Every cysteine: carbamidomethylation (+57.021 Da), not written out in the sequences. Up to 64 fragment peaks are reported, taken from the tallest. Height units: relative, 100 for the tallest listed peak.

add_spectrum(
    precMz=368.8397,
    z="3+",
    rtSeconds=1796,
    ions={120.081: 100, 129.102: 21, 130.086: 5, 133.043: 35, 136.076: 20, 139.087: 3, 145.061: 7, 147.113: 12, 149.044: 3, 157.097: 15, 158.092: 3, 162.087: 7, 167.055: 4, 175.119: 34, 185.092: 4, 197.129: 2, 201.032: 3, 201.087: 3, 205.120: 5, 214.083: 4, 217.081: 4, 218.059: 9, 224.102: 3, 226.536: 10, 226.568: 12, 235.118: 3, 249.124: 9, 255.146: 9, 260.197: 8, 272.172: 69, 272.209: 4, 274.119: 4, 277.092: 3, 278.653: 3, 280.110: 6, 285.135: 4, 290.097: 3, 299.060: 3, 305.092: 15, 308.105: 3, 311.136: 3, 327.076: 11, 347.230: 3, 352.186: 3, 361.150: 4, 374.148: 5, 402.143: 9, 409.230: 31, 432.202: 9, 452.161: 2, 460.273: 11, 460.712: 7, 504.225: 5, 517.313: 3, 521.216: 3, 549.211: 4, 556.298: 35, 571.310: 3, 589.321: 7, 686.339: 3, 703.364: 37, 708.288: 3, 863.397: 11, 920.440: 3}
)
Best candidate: PSGCFFHPR 0.99
Modifications: only the fixed ones
Monoisotopic mass: 1103.4971 Da
Share of listed intensity explained: 71%
Bonds covered: 8 of 8
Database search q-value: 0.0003
Source protein: Dipeptide ABC transporter ATP-binding protein (CBS1_06670, A0ABX5QSE5)
Precursor neutral mass: 1103.497 Da
Ion assignments:
m/z 175.119: y_1
m/z 272.172: y_2
m/z 409.230: y_3
m/z 205.120: y_3++
m/z 556.298: y_4
m/z 278.653: y_4++
m/z 703.364: y_5
m/z 352.186: y_5++
m/z 863.397: y_6
m/z 432.202: y_6++
m/z 460.712: y_7++
m/z 504.225: y_8++
m/z 185.092: b_2
m/z 402.143: b_4
m/z 549.211: b_5
m/z 158.092: y_1-NH3
m/z 255.146: y_2-NH3
m/z 686.339: y_5-NH3
m/z 224.102: b_3-H2O
m/z 157.097: a_2
m/z 374.148: a_4
m/z 521.216: a_5
m/z 145.061: internal SG
m/z 218.059: internal GC
m/z 235.118: internal HP
m/z 280.110: internal CF-CO
m/z 285.135: internal FH
m/z 305.092: internal SGC
m/z 308.105: internal CF
m/z 452.161: internal SGCF
m/z 120.081: imm. F
m/z 133.043: imm. C(cam)

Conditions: Sample organism: Fervidobacterium changbaicum. The sample: strain: CBS-1; genome: CP026721. Peptides were produced with trypsin as the protease. Run on Orbitrap Exploris 480.